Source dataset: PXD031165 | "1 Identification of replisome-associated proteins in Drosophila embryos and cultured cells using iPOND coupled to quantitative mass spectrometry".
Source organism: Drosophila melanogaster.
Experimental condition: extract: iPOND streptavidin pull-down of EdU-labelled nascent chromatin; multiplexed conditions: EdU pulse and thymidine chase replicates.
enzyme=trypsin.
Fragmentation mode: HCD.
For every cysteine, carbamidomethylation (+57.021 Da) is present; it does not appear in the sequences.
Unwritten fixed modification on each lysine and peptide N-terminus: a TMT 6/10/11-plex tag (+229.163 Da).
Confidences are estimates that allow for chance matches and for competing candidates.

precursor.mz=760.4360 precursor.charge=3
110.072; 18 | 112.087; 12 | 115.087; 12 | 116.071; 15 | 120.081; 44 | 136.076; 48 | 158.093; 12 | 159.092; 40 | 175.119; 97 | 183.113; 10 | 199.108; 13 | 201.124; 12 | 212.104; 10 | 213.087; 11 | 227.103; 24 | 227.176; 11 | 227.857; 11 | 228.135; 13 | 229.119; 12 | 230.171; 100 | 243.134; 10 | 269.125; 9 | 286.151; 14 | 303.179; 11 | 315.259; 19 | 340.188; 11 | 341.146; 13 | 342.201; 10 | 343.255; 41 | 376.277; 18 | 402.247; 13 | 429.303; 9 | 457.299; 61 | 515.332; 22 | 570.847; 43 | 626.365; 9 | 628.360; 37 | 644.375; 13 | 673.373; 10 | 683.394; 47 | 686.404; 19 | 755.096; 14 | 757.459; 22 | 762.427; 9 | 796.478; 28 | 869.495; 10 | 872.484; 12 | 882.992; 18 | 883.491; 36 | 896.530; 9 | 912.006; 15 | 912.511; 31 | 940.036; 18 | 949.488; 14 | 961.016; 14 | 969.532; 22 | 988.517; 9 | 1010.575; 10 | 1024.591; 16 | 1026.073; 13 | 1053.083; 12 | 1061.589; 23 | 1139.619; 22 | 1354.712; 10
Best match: LNPELLDDLNRLEIVQR
Assignment confidence: very strong, 99%
Mods: only the fixed ones | Monoisotopic mass: 2278.2848 Da | Error: +0.6 ppm | Matched intensity: 67% | Backbone bonds with an ion: 12 of 16 | Neutral mass: 2278.286 Da
Matched peaks:
175.119  y1
303.179  y2
402.247  y3
515.332  y4
644.375  y5
757.459  y6
570.847  y9(2+)
628.360  y10(2+)
912.006  y15(2+)
343.255  b1
457.299  b2
683.394  b4
796.478  b5
1024.591  b7
1139.619  b8
882.992  b13(2+)
158.093  y1-17
286.151  y2-17
626.365  y5-18
896.530  y7-17
1010.575  y8-17
315.259  a1
429.303  a2
199.108  int(PE-28)
201.124  int(LD-28)
212.104  int(NP)
227.103  int(PE)
227.176  int(LL)
228.135  int(LN)
229.119  int(LD)
243.134  int(EL)
340.188  int(PEL)
341.146  int(NPE)
342.201  int(LLD)
112.087  immonium R-17
230.171  intact tag
883.491  b13(2+) iso1
912.511  y15(2+) iso1